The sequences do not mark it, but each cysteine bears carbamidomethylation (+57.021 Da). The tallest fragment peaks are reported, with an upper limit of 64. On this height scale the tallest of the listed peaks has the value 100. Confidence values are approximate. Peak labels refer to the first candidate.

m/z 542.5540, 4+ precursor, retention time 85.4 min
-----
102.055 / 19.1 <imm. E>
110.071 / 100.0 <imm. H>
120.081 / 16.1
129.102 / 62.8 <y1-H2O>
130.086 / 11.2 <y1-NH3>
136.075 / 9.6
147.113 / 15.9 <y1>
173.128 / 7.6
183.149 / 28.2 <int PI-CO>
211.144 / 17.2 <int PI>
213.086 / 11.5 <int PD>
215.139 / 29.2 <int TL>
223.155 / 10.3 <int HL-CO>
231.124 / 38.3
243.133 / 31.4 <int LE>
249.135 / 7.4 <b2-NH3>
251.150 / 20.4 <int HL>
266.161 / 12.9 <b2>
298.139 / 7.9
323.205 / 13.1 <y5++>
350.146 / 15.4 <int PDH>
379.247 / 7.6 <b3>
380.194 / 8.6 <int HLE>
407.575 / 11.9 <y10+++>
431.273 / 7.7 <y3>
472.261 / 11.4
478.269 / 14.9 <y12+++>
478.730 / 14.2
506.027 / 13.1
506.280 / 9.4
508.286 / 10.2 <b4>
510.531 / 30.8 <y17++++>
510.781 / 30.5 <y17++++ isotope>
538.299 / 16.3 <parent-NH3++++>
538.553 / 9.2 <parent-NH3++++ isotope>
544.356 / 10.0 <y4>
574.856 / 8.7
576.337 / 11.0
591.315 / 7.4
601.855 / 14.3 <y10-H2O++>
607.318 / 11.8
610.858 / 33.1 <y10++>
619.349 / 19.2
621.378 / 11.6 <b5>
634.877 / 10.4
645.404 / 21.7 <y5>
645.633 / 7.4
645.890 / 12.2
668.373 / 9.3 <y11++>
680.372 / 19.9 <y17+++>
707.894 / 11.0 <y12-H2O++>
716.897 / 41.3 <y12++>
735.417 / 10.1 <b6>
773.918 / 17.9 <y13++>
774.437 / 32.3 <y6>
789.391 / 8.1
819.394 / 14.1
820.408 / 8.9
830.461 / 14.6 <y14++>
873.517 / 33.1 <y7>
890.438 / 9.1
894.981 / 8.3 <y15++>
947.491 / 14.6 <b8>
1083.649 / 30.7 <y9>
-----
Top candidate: KHLEINPDHPIVETLRQK
Estimated confidence: very strong
Molecular formula: C96H159N29O28
Intensity explained: 78%
Bonds covered: 15 of 17
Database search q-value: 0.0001
Source protein: Heat shock protein HSP 90-beta (HSP90AB1, P08238)
Position in protein: 624-641
Order not fixed by the main ion series: P10-I11, R16-Q17

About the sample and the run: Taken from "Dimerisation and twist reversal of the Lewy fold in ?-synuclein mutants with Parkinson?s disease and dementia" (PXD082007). Organism: Homo sapiens. Enzymatic digestion was performed using trypsin. Fragmented using HCD.